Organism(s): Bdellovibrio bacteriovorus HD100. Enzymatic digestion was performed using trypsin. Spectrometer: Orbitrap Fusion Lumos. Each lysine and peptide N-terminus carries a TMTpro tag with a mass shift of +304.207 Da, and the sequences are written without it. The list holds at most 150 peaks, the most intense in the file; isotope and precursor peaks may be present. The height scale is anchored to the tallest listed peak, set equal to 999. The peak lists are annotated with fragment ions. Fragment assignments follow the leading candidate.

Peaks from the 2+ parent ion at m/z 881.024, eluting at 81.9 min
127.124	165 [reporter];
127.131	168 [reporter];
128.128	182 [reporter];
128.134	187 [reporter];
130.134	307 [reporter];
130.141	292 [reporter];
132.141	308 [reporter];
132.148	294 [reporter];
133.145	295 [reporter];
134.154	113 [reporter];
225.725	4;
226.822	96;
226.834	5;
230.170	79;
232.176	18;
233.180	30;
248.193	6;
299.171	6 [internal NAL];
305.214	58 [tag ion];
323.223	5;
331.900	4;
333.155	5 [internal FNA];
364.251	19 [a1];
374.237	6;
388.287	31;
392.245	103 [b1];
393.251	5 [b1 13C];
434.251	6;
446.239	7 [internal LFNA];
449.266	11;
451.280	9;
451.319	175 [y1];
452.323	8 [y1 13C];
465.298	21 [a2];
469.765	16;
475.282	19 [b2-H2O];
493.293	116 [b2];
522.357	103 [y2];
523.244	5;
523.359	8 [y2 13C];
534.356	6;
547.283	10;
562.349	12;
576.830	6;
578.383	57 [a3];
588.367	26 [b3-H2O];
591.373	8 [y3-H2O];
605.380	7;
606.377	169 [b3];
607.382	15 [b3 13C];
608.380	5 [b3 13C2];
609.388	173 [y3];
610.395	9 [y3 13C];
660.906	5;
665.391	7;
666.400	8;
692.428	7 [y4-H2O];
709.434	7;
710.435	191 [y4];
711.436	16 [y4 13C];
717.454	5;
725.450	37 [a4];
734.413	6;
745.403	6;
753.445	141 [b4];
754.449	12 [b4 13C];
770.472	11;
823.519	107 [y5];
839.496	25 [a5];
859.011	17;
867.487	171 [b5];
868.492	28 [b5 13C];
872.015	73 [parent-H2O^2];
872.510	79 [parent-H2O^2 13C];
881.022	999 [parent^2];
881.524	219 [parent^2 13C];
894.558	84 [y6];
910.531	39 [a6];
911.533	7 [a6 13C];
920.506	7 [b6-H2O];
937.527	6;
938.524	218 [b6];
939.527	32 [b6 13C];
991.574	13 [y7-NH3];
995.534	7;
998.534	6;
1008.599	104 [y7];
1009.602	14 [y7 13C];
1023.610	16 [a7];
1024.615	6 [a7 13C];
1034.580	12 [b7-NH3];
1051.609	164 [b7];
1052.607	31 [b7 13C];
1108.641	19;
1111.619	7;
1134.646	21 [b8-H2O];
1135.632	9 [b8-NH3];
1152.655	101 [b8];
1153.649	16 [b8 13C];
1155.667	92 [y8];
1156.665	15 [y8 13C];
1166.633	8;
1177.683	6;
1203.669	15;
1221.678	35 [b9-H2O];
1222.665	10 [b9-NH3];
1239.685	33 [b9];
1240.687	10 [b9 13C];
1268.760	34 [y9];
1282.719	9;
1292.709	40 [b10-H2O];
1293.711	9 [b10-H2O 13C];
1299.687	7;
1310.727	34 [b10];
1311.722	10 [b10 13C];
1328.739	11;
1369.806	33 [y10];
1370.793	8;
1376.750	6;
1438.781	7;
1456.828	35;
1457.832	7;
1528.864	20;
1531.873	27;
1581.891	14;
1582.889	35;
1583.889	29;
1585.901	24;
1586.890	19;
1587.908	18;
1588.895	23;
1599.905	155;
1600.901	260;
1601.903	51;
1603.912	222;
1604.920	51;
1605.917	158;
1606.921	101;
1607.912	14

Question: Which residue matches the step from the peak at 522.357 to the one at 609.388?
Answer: The separation is 87.031, consistent with serine (S) at residue mass 87.032.

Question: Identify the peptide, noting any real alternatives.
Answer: STLFNALTSAK
How sure: very high

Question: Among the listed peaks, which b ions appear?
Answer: b1, b2, b3, b4, b5, b6, b7, b8, b9 and b10.